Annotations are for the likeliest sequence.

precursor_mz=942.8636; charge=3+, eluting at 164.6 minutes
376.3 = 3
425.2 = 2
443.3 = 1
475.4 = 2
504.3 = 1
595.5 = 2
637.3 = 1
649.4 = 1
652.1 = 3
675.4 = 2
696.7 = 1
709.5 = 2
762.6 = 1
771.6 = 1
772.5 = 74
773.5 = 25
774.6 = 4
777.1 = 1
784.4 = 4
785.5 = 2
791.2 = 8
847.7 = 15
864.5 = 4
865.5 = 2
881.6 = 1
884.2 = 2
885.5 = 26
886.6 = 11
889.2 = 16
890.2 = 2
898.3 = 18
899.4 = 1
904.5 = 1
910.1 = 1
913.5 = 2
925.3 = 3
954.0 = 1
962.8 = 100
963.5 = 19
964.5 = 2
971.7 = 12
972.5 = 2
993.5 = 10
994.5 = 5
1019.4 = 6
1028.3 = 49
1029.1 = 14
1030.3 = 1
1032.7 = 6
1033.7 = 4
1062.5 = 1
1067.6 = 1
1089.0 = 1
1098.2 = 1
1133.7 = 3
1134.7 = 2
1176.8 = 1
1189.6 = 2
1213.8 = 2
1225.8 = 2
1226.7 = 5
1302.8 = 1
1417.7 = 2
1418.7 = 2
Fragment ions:
ion	m/z
y1 +K(tmt)	376.3
y5	772.5
y6 +L	885.5
y7 +F	1032.7
y8 +T	1133.7
b5	864.5
b6 +E	993.5
b10	1417.7
b10++	709.5
b11++ +Y	791.2
b12++ +L	847.7
b13++ +T	898.3
b14++ +F	971.7
b15++ +L	1028.3
b13-H2O++	889.2
b14-H2O++	962.8
y5 isotope	773.5
b5 isotope	865.5
y6 isotope	886.6
b6 isotope	994.5
y7 isotope	1033.7
y8 isotope	1134.7
b10 isotope	1418.7
Sequence: (tmt)-MYIQVEPVLDYLTFLPAEVK(tmt) (99%)
Modified residues: a TMT 6/10/11-plex tag on the N-terminus and a TMT 6/10/11-plex tag on K20 | Theoretical neutral mass: 2825.5695 Da | Error: -0.2 ppm | Intensity explained: 79% | Cleavages seen: 9 of 19 | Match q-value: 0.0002 | Protein match: Interferon-induced helicase C domain-containing protein 1 (IFIH1, Q9BYX4) | Protein's organism: Homo sapiens | Stretches of unproven order: M1-V5, P7-D10, P16-V19

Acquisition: Source species: Homo sapiens. Conditions of this sample: fraction: 2. Enzyme: trypsin. MS instrument: Orbitrap Fusion Lumos | fragmentation: CID. Fragment m/z values are accurate only to about 0.5.